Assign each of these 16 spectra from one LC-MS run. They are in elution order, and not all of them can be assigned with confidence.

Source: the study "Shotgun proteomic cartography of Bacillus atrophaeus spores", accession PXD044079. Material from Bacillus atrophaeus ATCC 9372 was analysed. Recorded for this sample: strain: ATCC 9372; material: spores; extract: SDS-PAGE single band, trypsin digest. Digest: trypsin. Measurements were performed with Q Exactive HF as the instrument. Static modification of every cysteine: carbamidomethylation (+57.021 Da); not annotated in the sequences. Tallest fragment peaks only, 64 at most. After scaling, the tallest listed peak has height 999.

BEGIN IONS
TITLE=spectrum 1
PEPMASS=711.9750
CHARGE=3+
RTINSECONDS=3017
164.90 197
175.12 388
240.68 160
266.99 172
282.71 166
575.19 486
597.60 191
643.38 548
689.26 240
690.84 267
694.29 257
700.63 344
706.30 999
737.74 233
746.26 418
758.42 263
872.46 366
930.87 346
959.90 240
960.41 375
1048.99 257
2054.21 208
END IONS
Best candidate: SQEEQNHEELNDQLQVR, carrying a calcium ion in place of two protons (+37.947 Da) at an undetermined site (prob. 90%)
Protein match: Lysine--tRNA ligase (lysS, A0ABN3ZEX4)
Peak annotations:
y1	175.12
y5	643.38
y6	758.42
y7	872.46
y11++	690.84
y15++	959.90
b9++	575.19
b12++	746.26
b15++	930.87
b12-NH3++	737.74
parent-NH3+++	706.30
y15++ M+1	960.41

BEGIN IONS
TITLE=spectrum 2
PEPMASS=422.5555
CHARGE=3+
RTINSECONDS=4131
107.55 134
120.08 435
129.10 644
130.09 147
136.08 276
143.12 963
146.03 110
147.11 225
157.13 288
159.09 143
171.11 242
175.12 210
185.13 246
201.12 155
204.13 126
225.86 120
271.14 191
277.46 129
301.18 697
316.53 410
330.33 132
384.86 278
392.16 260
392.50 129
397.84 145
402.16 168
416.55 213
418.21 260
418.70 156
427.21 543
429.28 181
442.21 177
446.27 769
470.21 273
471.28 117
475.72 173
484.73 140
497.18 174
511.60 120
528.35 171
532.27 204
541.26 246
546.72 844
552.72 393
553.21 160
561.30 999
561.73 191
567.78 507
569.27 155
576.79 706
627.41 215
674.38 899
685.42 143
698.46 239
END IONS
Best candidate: IALDKLVQDGR plus a calcium ion in place of two protons (+37.947 Da), site not determined (prob. 90%)
Protein match: Ribonuclease Y (rny, A0ABN3Z8I5)
Peak annotations:
y1	175.12
y7++	427.21
y8++	484.73
y9++	541.26
y10++	576.79
y10+++	384.86
b2	185.13
y7-H2O++	418.21
y7-NH3++	418.70
y8-H2O++	475.72
y9-H2O++	532.27
y10-H2O++	567.78
a2	157.13
parent-H2O+++	416.55

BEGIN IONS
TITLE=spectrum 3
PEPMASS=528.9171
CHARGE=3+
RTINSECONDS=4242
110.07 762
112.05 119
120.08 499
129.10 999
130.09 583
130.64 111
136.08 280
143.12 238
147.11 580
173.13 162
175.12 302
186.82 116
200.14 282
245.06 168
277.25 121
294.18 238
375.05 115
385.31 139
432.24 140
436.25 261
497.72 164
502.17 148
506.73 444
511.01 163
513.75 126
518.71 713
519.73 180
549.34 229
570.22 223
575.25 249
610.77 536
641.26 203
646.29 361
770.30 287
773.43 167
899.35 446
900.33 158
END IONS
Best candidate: M(+15.99)D(-18.01)VPEAEEHLAAFK (prob. 75%); or M(+15.99)DVPE(-18.01)AEEHLAAFK (prob. 5%); or something unlisted (prob. 20%)
Protein match: GTPase Obg (obgE, A0ABM5LZJ7)
Peak annotations, assuming the first:
y1	147.11
y2	294.18
y4	436.25
y5	549.34
b2	245.06
b5	570.22
b6	641.26
b7	770.30
b8	899.35
b9++	518.71
b10++	575.25
b11++	610.77
b12++	646.29
y1-H2O	129.10
y1-NH3	130.09
immonium H	110.07
immonium F	120.08

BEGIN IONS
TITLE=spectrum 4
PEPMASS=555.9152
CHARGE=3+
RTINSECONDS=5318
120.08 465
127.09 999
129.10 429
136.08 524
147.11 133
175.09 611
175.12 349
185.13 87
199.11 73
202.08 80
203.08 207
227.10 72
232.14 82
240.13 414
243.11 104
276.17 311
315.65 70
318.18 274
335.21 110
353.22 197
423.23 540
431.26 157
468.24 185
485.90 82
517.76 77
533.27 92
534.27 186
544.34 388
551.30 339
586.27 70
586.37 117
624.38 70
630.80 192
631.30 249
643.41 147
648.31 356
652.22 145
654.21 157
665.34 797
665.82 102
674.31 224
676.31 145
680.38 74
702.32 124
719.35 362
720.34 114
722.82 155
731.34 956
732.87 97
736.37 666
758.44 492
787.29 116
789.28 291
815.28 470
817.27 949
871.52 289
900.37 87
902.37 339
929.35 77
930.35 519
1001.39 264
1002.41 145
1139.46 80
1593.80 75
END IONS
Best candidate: AMNSPEYIANQFTR with an aluminium ion in place of three protons (+23.958 Da); the site is not settled (prob. 90%)
Protein match: Processing protease (BATR1942_06235, A0ABM5LWW2)
Peak annotations:
y1	175.12
y2	276.17
y3	423.23
y4	551.30
y5	665.34
y6	736.37
b2	203.08
b6	654.21
b7	817.27
b8	930.35
b9	1001.39
y4-H2O	533.27
y4-NH3	534.27
y5-NH3	648.31
y6-NH3	719.35
a2	175.09
a7	789.28
a8	902.37
internal IA	185.13
internal NS	202.08
internal NQ	243.11
immonium F	120.08
immonium Y	136.08

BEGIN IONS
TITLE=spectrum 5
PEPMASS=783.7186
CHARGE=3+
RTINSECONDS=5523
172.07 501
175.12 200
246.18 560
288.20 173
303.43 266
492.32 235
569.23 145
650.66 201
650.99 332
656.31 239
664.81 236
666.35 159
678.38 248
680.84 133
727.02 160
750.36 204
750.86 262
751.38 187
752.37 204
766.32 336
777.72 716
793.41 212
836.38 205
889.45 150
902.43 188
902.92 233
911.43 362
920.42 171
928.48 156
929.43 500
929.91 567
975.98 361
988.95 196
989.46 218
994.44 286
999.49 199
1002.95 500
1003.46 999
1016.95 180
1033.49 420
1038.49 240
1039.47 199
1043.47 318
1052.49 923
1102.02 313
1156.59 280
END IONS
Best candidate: GNIDKGQHIVLDVEDGEFVVK with a calcium ion in place of two protons (+37.947 Da) (unlocalised) (prob. 90%)
Protein match: ClpC (BATR1942_19040, A0ABN3ZFB9)
Peak annotations:
y2	246.18
y4	492.32
y6	678.38
y7	793.41
y13++	750.36
y16++	911.43
b2	172.07
b12++	664.81
b15++	836.38
b17++	929.43
b18++	1002.95
b19++	1052.49
b20++	1102.02
y16-H2O++	902.43
y16-NH3++	902.92
b12-NH3++	656.31
b17-H2O++	920.42
b18-NH3++	994.44
b19-H2O++	1043.47
parent-H2O+++	777.72
y13++ M+1	750.86
b18++ M+1	1003.46

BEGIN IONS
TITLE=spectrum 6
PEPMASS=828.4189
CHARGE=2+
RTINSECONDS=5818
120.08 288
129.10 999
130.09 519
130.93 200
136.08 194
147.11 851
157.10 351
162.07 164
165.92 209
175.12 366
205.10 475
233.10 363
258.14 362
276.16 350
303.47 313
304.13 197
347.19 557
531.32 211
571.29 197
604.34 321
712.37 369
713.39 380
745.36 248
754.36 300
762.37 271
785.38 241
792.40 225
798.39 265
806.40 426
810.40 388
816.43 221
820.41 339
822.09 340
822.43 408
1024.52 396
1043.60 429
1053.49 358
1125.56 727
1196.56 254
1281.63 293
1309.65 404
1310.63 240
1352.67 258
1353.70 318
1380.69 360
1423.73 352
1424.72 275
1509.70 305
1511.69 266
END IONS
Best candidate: TMAGGITTIAGEAIAEK + a sodium ion in place of a proton (+21.982 Da) (site open) (prob. 90%)
Protein match: Glycerol dehydrogenase (gldA, A0ABM5LTC0)
Peak annotations:
y1	147.11
y2	276.16
y3	347.19
y5	531.32
y8	810.40
y10	1024.52
y11	1125.56
y15	1423.73
y15++	712.37
b2	233.10
b3	304.13
b13	1196.56
b14	1309.65
b15	1380.69
b16	1509.70
y1-H2O	129.10
y1-NH3	130.09
y2-H2O	258.14
y8-H2O	792.40
a2	205.10
a15	1352.67

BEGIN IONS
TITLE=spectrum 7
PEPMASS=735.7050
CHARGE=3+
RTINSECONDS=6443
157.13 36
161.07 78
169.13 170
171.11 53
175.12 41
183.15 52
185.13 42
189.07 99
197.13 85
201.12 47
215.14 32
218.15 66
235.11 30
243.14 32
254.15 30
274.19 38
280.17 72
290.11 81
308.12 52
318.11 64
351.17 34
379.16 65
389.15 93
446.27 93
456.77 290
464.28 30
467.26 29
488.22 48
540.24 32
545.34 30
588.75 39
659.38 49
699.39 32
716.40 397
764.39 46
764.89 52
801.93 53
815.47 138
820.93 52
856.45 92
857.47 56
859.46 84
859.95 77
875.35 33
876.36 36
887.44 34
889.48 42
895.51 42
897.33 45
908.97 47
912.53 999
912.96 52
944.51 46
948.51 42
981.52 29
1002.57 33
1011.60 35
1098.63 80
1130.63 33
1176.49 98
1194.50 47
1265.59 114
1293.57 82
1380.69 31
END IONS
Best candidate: none found

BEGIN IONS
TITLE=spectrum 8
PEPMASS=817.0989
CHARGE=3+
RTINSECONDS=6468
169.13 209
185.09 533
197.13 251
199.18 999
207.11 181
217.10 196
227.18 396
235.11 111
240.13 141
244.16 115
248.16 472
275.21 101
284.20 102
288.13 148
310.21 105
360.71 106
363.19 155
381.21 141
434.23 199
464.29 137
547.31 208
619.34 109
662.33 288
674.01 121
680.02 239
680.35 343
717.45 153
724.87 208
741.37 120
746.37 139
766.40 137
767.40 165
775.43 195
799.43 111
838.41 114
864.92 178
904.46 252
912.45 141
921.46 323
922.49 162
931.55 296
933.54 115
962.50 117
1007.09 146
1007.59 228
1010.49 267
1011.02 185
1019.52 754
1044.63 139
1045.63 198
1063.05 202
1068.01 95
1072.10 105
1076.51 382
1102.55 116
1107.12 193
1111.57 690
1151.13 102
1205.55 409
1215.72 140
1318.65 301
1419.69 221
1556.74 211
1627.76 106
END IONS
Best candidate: LLPSPVLTAHTIEGDEIDLADTK as its M+1 isotope (prob. 99%)
Calculated monoisotopic mass: 2447.2795 Da
Protein match: YhbE (BATR1942_02070, A0ABN3Z6F1)
Peak annotations:
y2	248.16
y3	363.19
y4	434.23
y5	547.31
y6	662.33
y7	775.43
y8	904.46
y10	1076.51
y11	1205.55
y12	1318.65
y13	1419.69
y14	1556.74
y15	1627.76
y16++	864.92
y17++	921.46
y19++	1019.52
y20++	1063.05
y21++	1111.57
y21+++	741.37
b2	227.18
y17-H2O++	912.45
y19-NH3++	1011.02
y21-H2O++	1102.55
a2	199.18
internal PV-CO	169.13
internal PS	185.09
internal PV	197.13
internal PVL	310.21
internal PSPV	381.21

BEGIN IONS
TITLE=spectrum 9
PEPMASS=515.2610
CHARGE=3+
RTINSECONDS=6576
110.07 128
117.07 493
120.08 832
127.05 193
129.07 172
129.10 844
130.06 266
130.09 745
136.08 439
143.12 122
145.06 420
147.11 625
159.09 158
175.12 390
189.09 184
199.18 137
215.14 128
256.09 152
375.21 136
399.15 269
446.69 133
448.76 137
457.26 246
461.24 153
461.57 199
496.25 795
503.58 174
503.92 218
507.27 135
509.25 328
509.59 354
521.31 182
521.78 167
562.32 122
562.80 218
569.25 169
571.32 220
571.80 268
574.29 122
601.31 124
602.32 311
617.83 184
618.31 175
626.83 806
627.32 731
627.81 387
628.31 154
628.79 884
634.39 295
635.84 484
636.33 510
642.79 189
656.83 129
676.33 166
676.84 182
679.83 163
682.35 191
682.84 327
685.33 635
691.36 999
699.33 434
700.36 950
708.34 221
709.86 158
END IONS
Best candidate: GSEEVEKLINFLK and a calcium ion in place of two protons (+37.947 Da), position not fixed by the fragments (prob. 90%)
Protein match: Isocitrate dehydrogenase [NADP] (BATR1942_12350, A0ABM5M049)
Peak annotations:
y1	147.11
y4	521.31
y5	634.39
y8++	521.78
y9++	571.32
y10++	635.84
y11++	700.36
y12+++	496.25
b2	145.06
b7++	399.15
b10++	569.25
b11++	642.79
b12++	699.33
y1-H2O	129.10
y1-NH3	130.09
y9-H2O++	562.32
y10-H2O++	626.83
y10-NH3++	627.32
y11-H2O++	691.36
b2-H2O	127.05
b3-H2O	256.09
b8-H2O++	446.69
a2	117.07
parent-H2O+++	509.25
immonium F	120.08
parent-H2O+++ M+1	509.59

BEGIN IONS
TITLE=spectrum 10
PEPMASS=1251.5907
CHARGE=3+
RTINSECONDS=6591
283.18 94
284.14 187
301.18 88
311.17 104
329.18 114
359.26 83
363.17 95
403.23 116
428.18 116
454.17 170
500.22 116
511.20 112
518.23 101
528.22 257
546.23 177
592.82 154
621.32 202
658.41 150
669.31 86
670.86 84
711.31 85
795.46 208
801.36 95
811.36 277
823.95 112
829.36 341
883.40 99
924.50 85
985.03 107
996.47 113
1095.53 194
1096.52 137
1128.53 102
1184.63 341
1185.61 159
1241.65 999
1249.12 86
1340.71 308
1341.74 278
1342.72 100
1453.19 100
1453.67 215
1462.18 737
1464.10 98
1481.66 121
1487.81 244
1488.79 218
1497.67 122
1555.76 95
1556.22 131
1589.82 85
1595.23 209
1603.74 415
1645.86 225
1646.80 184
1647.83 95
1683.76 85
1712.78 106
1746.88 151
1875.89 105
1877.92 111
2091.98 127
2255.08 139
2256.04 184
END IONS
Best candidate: AGSIGCPWPNTDAGIYSEETGTFVGPYEHGEIIVK as its M+1 isotope (prob. 90%)
Calculated monoisotopic mass: 3750.7512 Da
Protein match: Long-chain-fatty-acid--CoA ligase (BATR1942_12040, A0ABM5M014)
Peak annotations:
y3	359.26
y6	658.41
y7	795.46
y8	924.50
y10	1184.63
y10++	592.82
y11	1241.65
y11++	621.32
y12	1340.71
y12++	670.86
y13	1487.81
y15	1645.86
y16	1746.88
y19	2091.98
y20	2255.08
y27++	1462.18
y29++	1603.74
y30++	1683.76
b4	329.18
b6	546.23
b8	829.36
b15	1497.67
y27-H2O++	1453.19
y27-NH3++	1453.67
y29-NH3++	1595.23
b4-H2O	311.17
b6-H2O	528.22
b8-H2O	811.36
a4	301.18
a6	518.23
a8	801.36
internal PW	284.14
internal PNTD	428.18

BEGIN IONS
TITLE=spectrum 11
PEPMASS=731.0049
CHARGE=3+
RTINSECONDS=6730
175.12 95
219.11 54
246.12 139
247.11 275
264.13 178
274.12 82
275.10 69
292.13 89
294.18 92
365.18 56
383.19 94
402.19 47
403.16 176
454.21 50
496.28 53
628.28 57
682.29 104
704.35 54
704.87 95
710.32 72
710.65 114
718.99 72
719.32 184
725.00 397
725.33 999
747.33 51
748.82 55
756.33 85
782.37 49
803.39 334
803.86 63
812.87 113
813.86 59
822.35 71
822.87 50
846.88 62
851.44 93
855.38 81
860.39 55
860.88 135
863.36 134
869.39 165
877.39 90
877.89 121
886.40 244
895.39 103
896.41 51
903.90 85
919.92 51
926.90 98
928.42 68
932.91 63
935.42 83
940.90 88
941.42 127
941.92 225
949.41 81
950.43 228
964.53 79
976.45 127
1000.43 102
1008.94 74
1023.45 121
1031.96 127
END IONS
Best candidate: QYQFILSQYNLTAECFK, carrying a potassium ion in place of a proton (+37.956 Da) at an undetermined site (prob. 25%); or something unlisted (prob. 75%)
Peak annotations:
y2	294.18
y3	454.21
y12++	756.33
y13++	812.87
y14++	886.40
y15++	950.43
y16++	1031.96
b2	292.13
y13-H2O++	803.86
y14-H2O++	877.39
y14-NH3++	877.89
y15-H2O++	941.42
y15-NH3++	941.92
y16-NH3++	1023.45
b2-H2O	274.12
b2-NH3	275.10
b3-NH3	403.16
a2	264.13
parent-H2O+++	725.00
parent-NH3+++	725.33

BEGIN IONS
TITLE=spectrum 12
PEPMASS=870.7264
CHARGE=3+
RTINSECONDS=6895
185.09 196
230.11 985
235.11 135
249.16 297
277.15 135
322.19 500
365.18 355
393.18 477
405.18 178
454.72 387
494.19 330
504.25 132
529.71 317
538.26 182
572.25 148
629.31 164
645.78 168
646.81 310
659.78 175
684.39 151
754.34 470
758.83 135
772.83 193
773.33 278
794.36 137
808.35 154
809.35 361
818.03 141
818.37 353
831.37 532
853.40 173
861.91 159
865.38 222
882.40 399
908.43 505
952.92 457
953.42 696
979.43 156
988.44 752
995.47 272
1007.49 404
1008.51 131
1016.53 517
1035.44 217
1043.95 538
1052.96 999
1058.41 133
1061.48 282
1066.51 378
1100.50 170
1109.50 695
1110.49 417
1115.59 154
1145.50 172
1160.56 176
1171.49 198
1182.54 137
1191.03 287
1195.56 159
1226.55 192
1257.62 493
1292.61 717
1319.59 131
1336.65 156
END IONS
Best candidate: SAAYIEAGADAIFPEALQSESEFR and a calcium ion in place of two protons (+37.947 Da), position not fixed by the fragments (prob. 90%)
Protein match: Methylisocitrate lyase (BATR1942_10365, A0ABM5LYM6)
Peak annotations:
y2	322.19
y4	538.26
y6	754.34
y7	882.40
y8	995.47
y9	1066.51
y10	1195.56
y11	1292.61
y11++	646.81
y17++	952.92
y18++	988.44
y19++	1052.96
y20++	1109.50
y21++	1191.03
y21+++	794.36
y22++	1226.55
y22+++	818.03
b3	230.11
b4	393.18
b11	1058.41
b12	1171.49
y18-H2O++	979.43
y19-H2O++	1043.95
y20-H2O++	1100.50
y21-NH3++	1182.54
a4	365.18
internal AY	235.11
internal YI-CO	249.16
internal YI	277.15
y22+++ M+1	818.37
y17++ M+1	953.42

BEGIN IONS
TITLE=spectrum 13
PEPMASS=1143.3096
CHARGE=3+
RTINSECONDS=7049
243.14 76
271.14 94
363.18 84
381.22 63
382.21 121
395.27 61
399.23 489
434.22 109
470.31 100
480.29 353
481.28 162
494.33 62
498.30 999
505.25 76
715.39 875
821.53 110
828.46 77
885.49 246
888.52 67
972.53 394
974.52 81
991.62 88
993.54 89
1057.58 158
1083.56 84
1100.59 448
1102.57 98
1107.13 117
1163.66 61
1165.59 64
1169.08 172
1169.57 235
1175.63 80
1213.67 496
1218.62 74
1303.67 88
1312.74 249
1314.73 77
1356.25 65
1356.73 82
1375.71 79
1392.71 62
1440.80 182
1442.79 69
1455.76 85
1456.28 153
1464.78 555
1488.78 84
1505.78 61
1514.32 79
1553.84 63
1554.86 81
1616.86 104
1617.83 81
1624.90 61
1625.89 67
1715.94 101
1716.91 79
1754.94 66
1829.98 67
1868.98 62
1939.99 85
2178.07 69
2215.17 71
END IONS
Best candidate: VGNKVPLIAVGSIHTADEALQVIQSGIPLAAMGR as its M+2 isotope (prob. 99%)
Calculated monoisotopic mass: 3424.8864 Da
Protein match: NADH-dependent flavin oxidoreductase (BATR1942_10410, A0ABN3ZAP5)
Peak annotations:
y3	363.18
y4	434.22
y5	505.25
y7	715.39
y8	828.46
y9	885.49
y10	972.53
y11	1100.59
y12	1213.67
y13	1312.74
y14	1440.80
y16	1624.90
y18	1868.98
y29++	1464.78
y30++	1514.32
b3	271.14
b4	399.23
b5	498.30
b8	821.53
b10	991.62
b20++	993.54
b21++	1057.58
b22++	1107.13
b23++	1163.66
b27++	1356.25
y11-NH3	1083.56
y29-NH3++	1456.28
b4-H2O	381.22
b4-NH3	382.21
b5-H2O	480.29
b5-NH3	481.28
a3	243.14
a5	470.31
internal PLIA	395.27
internal PLIAV	494.33

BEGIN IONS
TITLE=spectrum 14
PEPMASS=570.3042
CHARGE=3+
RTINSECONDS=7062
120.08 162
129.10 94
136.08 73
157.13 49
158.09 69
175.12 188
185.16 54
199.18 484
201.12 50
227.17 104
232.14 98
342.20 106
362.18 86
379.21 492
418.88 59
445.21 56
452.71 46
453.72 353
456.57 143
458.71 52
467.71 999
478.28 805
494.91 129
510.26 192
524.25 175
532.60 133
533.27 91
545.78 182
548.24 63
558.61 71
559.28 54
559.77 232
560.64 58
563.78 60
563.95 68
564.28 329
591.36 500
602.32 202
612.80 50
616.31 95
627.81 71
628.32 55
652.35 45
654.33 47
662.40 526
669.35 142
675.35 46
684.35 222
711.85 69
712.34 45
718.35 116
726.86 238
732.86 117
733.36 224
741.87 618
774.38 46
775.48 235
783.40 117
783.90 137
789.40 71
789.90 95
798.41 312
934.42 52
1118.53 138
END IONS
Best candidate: LLDIQSPELAIVFGR + a calcium ion in place of two protons (+37.947 Da) (site open) (prob. 90%)
Protein match: DEAD-box ATP-dependent RNA helicase CshA (cshA, A0ABM5M4I0)
Peak annotations:
y1	175.12
y2	232.14
y3	379.21
y4	478.28
y5	591.36
y6	662.40
y7	775.48
y10++	563.78
y11++	627.81
y12++	684.35
y12+++	456.57
y13++	741.87
y13+++	494.91
y14++	798.41
b2	227.17
b3	342.20
b8	934.42
b10	1118.53
y1-NH3	158.09
y3-NH3	362.18
y12-H2O++	675.35
y13-H2O++	732.86
y13-NH3++	733.36
y14-H2O++	789.40
y14-NH3++	789.90
a2	199.18
immonium F	120.08

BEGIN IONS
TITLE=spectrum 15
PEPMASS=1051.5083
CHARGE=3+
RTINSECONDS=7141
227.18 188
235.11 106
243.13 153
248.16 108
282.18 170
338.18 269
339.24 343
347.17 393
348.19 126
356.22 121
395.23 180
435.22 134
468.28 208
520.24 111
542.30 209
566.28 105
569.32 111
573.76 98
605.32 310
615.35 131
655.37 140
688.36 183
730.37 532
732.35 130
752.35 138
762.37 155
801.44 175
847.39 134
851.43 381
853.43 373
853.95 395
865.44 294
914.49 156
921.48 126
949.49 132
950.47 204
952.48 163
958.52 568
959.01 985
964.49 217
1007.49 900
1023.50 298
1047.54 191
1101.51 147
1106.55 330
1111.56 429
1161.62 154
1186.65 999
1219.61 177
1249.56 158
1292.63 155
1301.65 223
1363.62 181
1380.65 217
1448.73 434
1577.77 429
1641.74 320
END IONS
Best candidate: ATGSTVGVNQADFDVYDGEIFVIM(+15.99)GLSGSGK as its M+2 isotope (prob. 90%)
Calculated monoisotopic mass: 3149.4863 Da
Protein match: Quaternary amine transport ATP-binding protein (BATR1942_20135, A0ABM5M468)
Peak annotations:
y4	348.19
y5	435.22
y7	605.32
y8	752.35
y9	865.44
y10	964.49
y11	1111.56
b12	1101.51
b14	1363.62
y8-CH4SO	688.36
y9-CH4SO	801.44

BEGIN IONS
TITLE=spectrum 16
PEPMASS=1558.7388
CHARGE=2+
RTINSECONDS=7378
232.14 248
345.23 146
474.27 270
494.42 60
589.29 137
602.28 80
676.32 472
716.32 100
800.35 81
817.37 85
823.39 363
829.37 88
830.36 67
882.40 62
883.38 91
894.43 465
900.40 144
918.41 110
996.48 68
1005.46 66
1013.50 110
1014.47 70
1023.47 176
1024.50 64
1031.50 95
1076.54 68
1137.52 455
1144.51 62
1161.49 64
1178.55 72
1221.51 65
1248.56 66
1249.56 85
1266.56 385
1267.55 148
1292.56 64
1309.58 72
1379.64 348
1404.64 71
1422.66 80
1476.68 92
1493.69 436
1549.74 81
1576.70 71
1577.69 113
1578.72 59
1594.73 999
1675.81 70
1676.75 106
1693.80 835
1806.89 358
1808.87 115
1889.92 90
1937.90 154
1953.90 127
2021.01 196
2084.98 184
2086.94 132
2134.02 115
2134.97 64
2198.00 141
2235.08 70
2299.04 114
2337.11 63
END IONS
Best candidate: AISDSQNTTLM(+15.99)MIVTNLENEAFSDELGR as its M+1 isotope (prob. 85%); or AISDSQNTTLMM(+15.99)IVTNLENEAFSDELGR as its M+1 isotope (prob. 10%)
Calculated monoisotopic mass: 3114.4485 Da
Protein match: Spore peptidoglycan hydrolase (BATR1942_18690, A0ABN3ZFU9)
Peak annotations, assuming the first:
y2	232.14
y3	345.23
y4	474.27
y5	589.29
y6	676.32
y7	823.39
y8	894.43
y9	1023.47
y10	1137.52
y11	1266.56
y12	1379.64
y13	1493.69
y14	1594.73
y15	1693.80
y16	1806.89
y17	1937.90
y18	2084.98
b6	602.28
b7	716.32
b8	817.37
b9	918.41
b10	1031.50
b11	1178.55
b12	1309.58
b13	1422.66
y9-H2O	1005.46
y11-H2O	1248.56
y13-NH3	1476.68
y14-H2O	1576.70
y14-NH3	1577.69
y15-H2O	1675.81
y15-NH3	1676.75
b8-NH3	800.35
b9-H2O	900.40
b10-H2O	1013.50
b10-NH3	1014.47
b11-NH3	1161.49
b12-NH3	1292.56
b13-H2O	1404.64
parent-NH3++	1549.74
y11-H2O M+1	1249.56